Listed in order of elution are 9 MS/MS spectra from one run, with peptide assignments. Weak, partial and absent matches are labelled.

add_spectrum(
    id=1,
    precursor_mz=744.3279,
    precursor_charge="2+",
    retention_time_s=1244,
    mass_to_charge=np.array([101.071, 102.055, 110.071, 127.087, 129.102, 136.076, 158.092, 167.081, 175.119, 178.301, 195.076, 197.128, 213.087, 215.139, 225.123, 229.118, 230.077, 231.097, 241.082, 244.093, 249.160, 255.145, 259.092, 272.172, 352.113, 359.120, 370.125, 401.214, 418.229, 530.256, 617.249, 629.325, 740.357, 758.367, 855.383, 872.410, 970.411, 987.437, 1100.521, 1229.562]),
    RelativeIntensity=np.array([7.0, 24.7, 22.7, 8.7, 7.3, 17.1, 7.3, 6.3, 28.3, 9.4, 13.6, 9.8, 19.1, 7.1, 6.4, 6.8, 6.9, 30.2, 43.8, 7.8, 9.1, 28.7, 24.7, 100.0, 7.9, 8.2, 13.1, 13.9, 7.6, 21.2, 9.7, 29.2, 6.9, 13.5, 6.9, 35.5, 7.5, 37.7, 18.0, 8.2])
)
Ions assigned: 175.12 [y1], 272.17 [y2], 401.21 [y3], 530.26 [y4], 629.33 [y5], 758.37 [y6], 872.41 [y7], 987.44 [y8], 1100.52 [y9], 1229.56 [y10], 259.09 [b2], 158.09 [y1-NH3], 255.15 [y2-NH3], 740.36 [y6-H2O], 855.38 [y7-NH3], 970.41 [y8-NH3], 241.08 [b2-H2O], 370.13 [b3-H2O], 102.06 [a1], 231.10 [a2], 229.12 [int(LD)], 230.08 [int(DN)], 244.09 [int(NE)], 359.12 [int(DNE)]
Interpretation: EEELDNEVEEPR
Conf.: 99%
Molecular formula: C60H94N16O28
Bond coverage: 10 of 11
Order taken from the database: none

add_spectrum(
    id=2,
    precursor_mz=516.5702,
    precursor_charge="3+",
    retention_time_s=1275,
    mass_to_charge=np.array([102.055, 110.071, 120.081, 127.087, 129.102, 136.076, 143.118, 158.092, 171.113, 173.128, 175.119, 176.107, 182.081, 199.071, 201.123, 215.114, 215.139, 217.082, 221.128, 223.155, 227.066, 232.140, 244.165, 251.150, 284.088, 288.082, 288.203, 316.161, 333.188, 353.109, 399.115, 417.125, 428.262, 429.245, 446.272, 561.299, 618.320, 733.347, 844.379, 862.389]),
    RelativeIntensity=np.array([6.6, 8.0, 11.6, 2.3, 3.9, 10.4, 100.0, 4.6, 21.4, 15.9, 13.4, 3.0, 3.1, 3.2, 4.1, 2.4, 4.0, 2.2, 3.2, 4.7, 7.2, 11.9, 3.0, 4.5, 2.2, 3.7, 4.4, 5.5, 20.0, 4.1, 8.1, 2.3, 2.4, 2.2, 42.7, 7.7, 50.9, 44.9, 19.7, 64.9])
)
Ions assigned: 201.12 [b2], 129.10 [y1-H2O], 173.13 [a2], 102.06 [E immonium], 110.07 [H immonium], 120.08 [F immonium]
Interpretation: SLFTDDDNNEHLK
Conf.: 60%

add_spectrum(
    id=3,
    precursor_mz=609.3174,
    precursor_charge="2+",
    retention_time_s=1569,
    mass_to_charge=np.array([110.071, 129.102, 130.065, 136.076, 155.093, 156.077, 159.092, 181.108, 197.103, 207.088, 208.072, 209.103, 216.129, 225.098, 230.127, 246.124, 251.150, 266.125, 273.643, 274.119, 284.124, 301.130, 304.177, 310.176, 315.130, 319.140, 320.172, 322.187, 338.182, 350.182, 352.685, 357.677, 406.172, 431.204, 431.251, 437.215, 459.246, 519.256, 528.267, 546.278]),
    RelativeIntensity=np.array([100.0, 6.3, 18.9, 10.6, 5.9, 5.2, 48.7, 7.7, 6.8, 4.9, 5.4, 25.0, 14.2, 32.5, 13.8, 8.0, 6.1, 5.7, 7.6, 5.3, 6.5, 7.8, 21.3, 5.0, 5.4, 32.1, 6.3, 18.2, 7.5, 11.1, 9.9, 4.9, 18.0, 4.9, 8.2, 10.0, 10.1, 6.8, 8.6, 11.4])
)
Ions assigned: 310.18 [y2], 266.13 [b2], 129.10 [y1-H2O], 284.12 [int(PDA)], 110.07 [H immonium], 136.08 [Y immonium]
Interpretation: HQFVPDALYK
Conf.: 60%

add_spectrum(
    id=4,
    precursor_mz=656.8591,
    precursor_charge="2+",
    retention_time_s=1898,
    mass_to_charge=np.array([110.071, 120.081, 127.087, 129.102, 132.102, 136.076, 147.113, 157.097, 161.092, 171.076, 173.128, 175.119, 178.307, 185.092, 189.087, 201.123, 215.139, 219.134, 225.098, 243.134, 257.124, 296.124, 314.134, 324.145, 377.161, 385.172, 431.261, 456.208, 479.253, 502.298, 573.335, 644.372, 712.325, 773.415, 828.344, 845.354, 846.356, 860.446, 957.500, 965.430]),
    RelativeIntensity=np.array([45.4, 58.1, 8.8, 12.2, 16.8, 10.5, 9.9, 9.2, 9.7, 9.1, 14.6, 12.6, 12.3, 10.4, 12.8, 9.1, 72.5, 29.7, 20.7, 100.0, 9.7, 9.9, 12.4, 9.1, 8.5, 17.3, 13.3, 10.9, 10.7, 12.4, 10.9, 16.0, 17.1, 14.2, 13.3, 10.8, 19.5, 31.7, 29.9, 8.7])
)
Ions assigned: 147.11 [y1], 431.26 [y4], 502.30 [y5], 573.34 [y6], 644.37 [y7], 773.42 [y8], 860.45 [y9], 957.50 [y10], 479.25 [y10++], 243.13 [b2], 129.10 [y1-H2O], 215.14 [a2], 157.10 [int(PS-CO)], 185.09 [int(PS)], 257.12 [int(AAN)], 296.12 [int(PSE-H2O)], 314.13 [int(PSE)], 385.17 [int(PSEA)], 456.21 [int(PSEAA)]
Interpretation: IELPSEAAANAVK
Conf.: 99%
Molecular formula: C57H97N15O20
Bond coverage: 9 of 12
Order taken from the database: I1-E2, N10-V12

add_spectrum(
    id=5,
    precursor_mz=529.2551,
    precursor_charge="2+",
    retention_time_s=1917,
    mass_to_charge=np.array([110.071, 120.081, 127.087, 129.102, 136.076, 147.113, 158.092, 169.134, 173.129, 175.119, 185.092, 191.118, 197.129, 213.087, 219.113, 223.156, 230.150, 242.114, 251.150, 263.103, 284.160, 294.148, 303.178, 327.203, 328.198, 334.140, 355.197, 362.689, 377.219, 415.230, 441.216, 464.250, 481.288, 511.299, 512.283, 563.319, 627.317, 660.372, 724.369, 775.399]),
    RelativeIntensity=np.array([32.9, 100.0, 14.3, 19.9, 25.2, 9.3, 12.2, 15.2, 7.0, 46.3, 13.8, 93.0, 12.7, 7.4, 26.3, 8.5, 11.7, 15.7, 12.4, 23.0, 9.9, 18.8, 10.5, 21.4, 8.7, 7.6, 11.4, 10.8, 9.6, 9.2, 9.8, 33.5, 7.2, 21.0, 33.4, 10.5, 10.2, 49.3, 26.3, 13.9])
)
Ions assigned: 147.11 [y1], 294.15 [y2], 441.22 [y3], 627.32 [y5], 724.37 [y6], 362.69 [y6++], 219.11 [b2], 334.14 [b3], 129.10 [y1-H2O], 230.15 [y2-CH4SO], 377.22 [y3-CH4SO], 464.25 [y4-CH4SO], 563.32 [y5-CH4SO], 660.37 [y6-CH4SO], 775.40 [y7-CH4SO], 191.12 [a2], 284.16 [int(PVS)], 120.08 [F immonium]
Interpretation: AFDPVSFM[+15.9949]K
Conf.: 99%
Molecular formula: C49H72N10O14S
Bond coverage: 6 of 8
Order taken from the database: A1-F2, V5-S6

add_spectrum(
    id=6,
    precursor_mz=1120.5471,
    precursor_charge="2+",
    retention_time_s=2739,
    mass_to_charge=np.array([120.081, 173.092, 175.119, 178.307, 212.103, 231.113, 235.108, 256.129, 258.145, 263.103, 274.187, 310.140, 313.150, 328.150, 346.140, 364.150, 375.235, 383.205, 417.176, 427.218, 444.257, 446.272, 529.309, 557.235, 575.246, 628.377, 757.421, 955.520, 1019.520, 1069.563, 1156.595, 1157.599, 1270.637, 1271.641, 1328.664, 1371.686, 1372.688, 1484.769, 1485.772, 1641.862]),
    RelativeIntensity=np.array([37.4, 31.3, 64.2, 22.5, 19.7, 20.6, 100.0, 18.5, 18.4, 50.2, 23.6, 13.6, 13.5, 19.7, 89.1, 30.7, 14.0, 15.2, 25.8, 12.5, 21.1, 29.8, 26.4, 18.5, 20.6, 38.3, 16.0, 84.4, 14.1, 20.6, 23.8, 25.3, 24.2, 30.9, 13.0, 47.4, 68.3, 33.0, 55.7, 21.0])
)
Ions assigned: 175.12 [y1], 274.19 [y2], 375.24 [y3], 446.27 [y4], 1019.52 [y9], 263.10 [b2], 364.15 [b3], 529.31 [y5-CH4SO], 628.38 [y6-CH4SO], 757.42 [y7-CH4SO], 955.52 [y9-CH4SO], 1069.56 [y10-CH4SO], 1156.60 [y11-CH4SO], 1270.64 [y12-CH4SO], 1371.69 [y13-CH4SO], 1484.77 [y14-CH4SO], 346.14 [b3-H2O], 417.18 [b4-H2O], 575.25 [b6-H2O], 235.11 [a2], 258.15 [int(TGV)], 310.14 [int(PTE-H2O)], 313.15 [int(NPT)], 328.15 [int(PTE)], 427.22 [int(PTEV)], 120.08 [F immonium], 1157.60 [y11-CH4SO 13C], 1271.64 [y12-CH4SO 13C], 1372.69 [y13-CH4SO 13C], 1485.77 [y14-CH4SO 13C]
Interpretation: DFTATGVITNSNPTEVM[+15.9949]ATVR
Conf.: 90%
Molecular formula: C94H154N26O35S
Bond coverage: 7 of 20
Order taken from the database: D1-F2, A4-N12, P13-M17

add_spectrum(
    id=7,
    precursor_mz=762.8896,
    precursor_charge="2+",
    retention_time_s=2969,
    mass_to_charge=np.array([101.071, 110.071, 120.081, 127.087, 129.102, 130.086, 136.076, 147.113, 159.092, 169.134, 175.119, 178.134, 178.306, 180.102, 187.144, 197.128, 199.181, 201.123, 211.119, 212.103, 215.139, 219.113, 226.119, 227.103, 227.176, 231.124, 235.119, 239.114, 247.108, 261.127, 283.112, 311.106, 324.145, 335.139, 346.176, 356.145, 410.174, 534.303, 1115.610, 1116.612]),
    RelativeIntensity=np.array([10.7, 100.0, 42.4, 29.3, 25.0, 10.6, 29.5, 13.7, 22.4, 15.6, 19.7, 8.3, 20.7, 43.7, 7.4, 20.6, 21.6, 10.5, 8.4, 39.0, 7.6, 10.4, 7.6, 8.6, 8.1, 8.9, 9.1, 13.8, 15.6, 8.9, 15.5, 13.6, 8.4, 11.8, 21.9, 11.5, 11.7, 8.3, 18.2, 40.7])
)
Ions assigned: 175.12 [y1], 534.30 [y4], 1115.61 [y9], 311.11 [b2], 410.17 [b3], 247.11 [b2-CH4SO], 346.18 [b3-CH4SO], 283.11 [a2], 136.08 [Y immonium]
Interpretation: M[+15.9949]YVPEELLPVYR
Conf.: 90%
Molecular formula: C71H109N15O20S
Bond coverage: 4 of 11
Order taken from the database: M1-Y2, P4-L8, P9-Y11

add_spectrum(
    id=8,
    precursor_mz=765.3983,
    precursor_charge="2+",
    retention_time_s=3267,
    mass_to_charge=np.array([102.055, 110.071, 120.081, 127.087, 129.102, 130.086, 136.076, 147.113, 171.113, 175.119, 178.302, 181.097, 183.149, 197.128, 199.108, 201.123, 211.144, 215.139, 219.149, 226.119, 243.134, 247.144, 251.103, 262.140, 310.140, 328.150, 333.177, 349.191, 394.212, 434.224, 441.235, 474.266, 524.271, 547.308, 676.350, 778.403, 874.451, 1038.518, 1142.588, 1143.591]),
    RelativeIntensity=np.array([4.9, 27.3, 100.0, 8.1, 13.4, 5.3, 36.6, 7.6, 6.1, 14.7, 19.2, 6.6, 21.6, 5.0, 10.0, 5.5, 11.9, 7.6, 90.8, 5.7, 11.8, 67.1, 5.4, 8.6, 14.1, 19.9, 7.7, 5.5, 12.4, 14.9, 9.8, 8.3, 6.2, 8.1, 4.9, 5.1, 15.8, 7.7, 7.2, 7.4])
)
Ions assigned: 147.11 [y1], 262.14 [y2], 333.18 [y3], 434.22 [y4], 547.31 [y5], 676.35 [y6], 874.45 [y8], 247.14 [b2], 394.21 [b3], 129.10 [y1-H2O], 130.09 [y1-NH3], 219.15 [a2], 171.11 [int(PT-CO)], 181.10 [int(PT-H2O)], 197.13 [int(LT-H2O)], 199.11 [int(PT)], 215.14 [int(LT)], 243.13 [int(EL)], 310.14 [int(PTE-H2O)], 328.15 [int(PTE)], 441.24 [int(PTEL)], 102.06 [E immonium], 120.08 [F immonium], 136.08 [Y immonium]
Interpretation: FVFVYPTELTADK
Conf.: 99%
Molecular formula: C74H108N14O21
Bond coverage: 9 of 12
Order taken from the database: F1-V2, V4-Y5, P6-T7

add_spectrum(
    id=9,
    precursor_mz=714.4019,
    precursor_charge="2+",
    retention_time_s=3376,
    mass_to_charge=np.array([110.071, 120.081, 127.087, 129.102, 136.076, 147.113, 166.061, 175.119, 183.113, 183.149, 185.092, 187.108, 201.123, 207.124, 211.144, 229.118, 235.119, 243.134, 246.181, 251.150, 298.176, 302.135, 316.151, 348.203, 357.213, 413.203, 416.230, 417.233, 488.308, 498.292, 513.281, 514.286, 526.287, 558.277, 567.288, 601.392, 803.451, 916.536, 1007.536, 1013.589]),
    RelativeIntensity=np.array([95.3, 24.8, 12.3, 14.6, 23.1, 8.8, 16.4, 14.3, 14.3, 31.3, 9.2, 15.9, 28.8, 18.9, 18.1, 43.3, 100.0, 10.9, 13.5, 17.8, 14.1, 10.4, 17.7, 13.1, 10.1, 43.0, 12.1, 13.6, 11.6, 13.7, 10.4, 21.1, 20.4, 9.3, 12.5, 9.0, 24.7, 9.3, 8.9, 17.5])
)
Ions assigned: 147.11 [y1], 246.18 [y2], 488.31 [y4], 601.39 [y5], 803.45 [y7], 916.54 [y8], 1013.59 [y9], 229.12 [b2], 129.10 [y1-H2O], 357.21 [y3-H2O], 498.29 [y9-H2O++], 201.12 [a2], 298.18 [int(SPI)], 302.14 [int(DVS)], 316.15 [int(ISD)], 413.20 [int(PISD)], 526.29 [int(PISDI)]
Interpretation: LDVSPISDIIEVK
Conf.: 99%
Molecular formula: C64H110N14O22
Bond coverage: 8 of 12
Order taken from the database: L1-D2, V3-S4, S7-D8, I10-E11

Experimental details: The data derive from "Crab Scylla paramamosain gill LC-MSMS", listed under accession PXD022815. Material from Scylla paramamosain was analysed. Label-free proteomics of mud crab gills to study responses to low (5 ppt) and high (33 ppt) salinity compared with 25 ppt control, after 6 hours and 10 days of exposure. Three individuals per group were sampled. Proteins were cut into peptides with trypsin. Spectra were acquired by HCD fragmentation; the instrument was Orbitrap Fusion Lumos.